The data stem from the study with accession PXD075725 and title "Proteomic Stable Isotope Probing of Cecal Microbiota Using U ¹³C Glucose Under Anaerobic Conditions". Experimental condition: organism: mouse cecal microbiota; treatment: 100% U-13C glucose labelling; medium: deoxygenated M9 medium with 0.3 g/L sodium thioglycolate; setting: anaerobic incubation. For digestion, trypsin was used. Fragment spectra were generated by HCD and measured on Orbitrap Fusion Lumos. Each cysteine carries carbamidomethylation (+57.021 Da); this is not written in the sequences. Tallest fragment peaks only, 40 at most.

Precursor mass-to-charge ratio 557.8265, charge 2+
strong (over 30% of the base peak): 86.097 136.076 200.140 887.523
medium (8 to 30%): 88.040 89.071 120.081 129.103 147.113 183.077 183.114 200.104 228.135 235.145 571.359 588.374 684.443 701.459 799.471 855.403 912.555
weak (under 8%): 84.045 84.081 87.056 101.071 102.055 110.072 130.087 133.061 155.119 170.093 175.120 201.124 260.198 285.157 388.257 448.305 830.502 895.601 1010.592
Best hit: NLGELSLQLK - 0.99
Modified residues: none | Calculated monoisotopic mass: 1113.6394 Da | Mass error: -0.8 ppm | Intensity explained: 59% | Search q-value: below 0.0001 | Precursor neutral mass: 1113.638 Da | Order taken from the database: N1-L2, S6-L7
What each peak is: {"200.14": "a(2)", "86.10": "imm(L/I)", "887.52": "y(8)", "228.14": "b(2)", "129.10": "y(1)-H2O", "701.46": "y(6)", "183.11": "int. LS-H2O", "588.37": "y(5)", "147.11": "y(1)", "84.08": "imm(K-NH3)", "201.12": "int. LS", "84.05": "imm(E-H2O)", "285.16": "b(3)", "830.50": "y(7)", "101.07": "imm(Q)", "102.06": "imm(E)", "130.09": "y(1)-NH3", "87.06": "a(1)", "260.20": "y(2)", "388.26": "y(3)"}
Likely co-fragmented peptide: AQLDIPSIVR [z=2] - y(1) 175.12, b(2) 200.10, y(5) 571.36, y(6) 684.44, y(7) 799.47, y(8) 912.56